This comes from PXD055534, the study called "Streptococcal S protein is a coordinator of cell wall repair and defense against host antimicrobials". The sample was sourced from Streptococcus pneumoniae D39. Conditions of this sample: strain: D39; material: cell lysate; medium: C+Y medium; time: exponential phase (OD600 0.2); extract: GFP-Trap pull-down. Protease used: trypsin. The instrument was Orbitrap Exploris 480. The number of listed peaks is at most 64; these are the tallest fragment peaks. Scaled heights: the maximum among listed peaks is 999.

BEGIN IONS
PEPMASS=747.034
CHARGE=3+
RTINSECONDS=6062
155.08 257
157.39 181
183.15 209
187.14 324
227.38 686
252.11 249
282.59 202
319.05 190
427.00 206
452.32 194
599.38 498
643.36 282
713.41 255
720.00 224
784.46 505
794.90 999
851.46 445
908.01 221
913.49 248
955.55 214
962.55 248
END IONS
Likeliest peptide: TLGAQAGSSGYADFEANPEILK (0.60); alternatively something else (0.40)
Precursor neutral mass: 2238.080 Da
Fragment assignments: 187.14 y(3)^2+ +ILK | 599.38 y(5) +PE | 713.41 y(6) +N | 784.46 y(7) +A | 913.49 y(8) +E